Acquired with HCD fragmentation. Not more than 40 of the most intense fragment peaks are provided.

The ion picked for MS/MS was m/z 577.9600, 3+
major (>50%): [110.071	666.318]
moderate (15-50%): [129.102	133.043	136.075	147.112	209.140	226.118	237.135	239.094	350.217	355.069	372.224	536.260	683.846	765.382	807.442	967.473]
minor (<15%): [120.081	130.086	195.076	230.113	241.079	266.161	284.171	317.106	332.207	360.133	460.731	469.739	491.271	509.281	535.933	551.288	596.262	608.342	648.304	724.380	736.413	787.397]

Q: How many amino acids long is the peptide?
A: It has 15 residues.

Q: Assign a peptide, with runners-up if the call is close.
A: HVISNDVC(cam)AQVHPQK
Confidence in the match: 99%

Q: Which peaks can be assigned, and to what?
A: 110.071: immonium H, 129.102: y1-H2O, 130.086: y1-NH3, 133.043: immonium C(cam), 147.112: y1, 209.140: a2, 226.118: internal PQ, 237.135: b2, 317.106: internal SND, 332.207: b3-H2O, 350.217: b3, 360.133: internal C(cam)AQ, 372.224: y3, 491.271: y4-H2O, 509.281: y4, 551.288: b5, 608.342: y5, 648.304: y11++, 666.318: b6, 736.413: y6, 765.382: b7, 807.442: y7, 967.473: y8

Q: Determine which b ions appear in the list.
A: b2, b3, b5, b6 and b7.